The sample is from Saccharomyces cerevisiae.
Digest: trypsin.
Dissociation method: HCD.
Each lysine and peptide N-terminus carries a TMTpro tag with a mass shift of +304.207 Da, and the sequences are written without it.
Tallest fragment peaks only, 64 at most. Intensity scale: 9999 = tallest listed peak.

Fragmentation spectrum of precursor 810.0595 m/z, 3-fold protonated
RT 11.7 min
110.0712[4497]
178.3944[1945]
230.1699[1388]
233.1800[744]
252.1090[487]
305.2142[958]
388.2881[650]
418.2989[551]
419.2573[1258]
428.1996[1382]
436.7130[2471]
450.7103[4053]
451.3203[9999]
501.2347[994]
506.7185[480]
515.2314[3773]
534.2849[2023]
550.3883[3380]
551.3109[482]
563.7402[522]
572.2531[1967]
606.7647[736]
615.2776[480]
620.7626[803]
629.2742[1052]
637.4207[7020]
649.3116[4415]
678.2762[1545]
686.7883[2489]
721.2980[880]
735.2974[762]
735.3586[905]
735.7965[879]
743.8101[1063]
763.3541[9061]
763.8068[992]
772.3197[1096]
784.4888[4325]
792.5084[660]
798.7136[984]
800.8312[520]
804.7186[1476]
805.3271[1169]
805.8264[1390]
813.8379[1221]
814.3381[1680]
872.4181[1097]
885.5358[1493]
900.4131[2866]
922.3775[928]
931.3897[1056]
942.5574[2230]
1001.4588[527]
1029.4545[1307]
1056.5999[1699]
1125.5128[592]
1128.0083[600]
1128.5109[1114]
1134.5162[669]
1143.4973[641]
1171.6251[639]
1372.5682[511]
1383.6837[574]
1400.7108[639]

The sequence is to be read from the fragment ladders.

At charge 3+, a precursor m/z of 810.0595 gives a neutral mass of 2427.157 Da.

Series: y; read from: C-terminus; start: water plus a proton (19.018):
y1 451.3203: +432.3025 = K(+304.21)
y2 550.3883: +99.0680 = V
y3 637.4207: +87.0324 = S
y4 784.4888: +147.0681 = F
y5 885.5358: +101.0470 = T
y6 942.5574: +57.0216 = G
y7 1056.5999: +114.0425 = N
y8 1171.6251: +115.0252 = D
Gap between the last y ion and the whole peptide (MH+): 1256.54 = an unresolved gap

b ladder from the N-terminus, baseline proton = 1.007:
b1 419.2573: +418.2500 = N with the terminal +304.21
b2 534.2849: +115.0276 = D
b3 649.3116: +115.0267 = D
b4 763.3541: +114.0425 = N
b5 900.4131: +137.0590 = H
b6 1029.4545: +129.0414 = E
b7 1143.4973: +114.0428 = N
b9 1372.5682: +229.0709 = a gap (could be D + N, in either order)

b 1143.4973 plus y 1171.6251 differs from the neutral mass plus two protons by 114.05 = N

The matching sequence is NDDNHENNDNGTFSVK, which has a calculated mass of 2427.155 Da.

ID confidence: confident, 99%
Explained peaks:
m/z 110.0712: H immonium
m/z 252.1090: NH internal
m/z 305.2142: intact tag
m/z 419.2573: b1
m/z 450.7103: b5(2+)
m/z 451.3203: y1
m/z 506.7185: b6-17(2+)
m/z 515.2314: b6(2+)
m/z 534.2849: b2
m/z 550.3883: y2
m/z 563.7402: b7-17(2+)
m/z 572.2531: b7(2+)
m/z 620.7626: b8-17(2+)
m/z 629.2742: b8(2+)
m/z 637.4207: y3
m/z 649.3116: b3
m/z 678.2762: b9-17(2+)
m/z 686.7883: b9(2+)
m/z 735.2974: b10-17(2+)
m/z 735.3586: a4
m/z 735.7965: b10-17(2+) isotope
m/z 743.8101: b10(2+)
m/z 763.3541: b4
m/z 763.8068: b11-17(2+)
m/z 772.3197: b11(2+)
m/z 784.4888: y4
m/z 813.8379: b12-18(2+)
m/z 814.3381: b12-17(2+)
m/z 872.4181: a5
m/z 885.5358: y5
m/z 900.4131: b5
m/z 931.3897: b14-17(2+)
m/z 942.5574: y6
m/z 1001.4588: a6
m/z 1029.4545: b6
m/z 1056.5999: y7
m/z 1143.4973: b7
m/z 1171.6251: y8
m/z 1372.5682: b9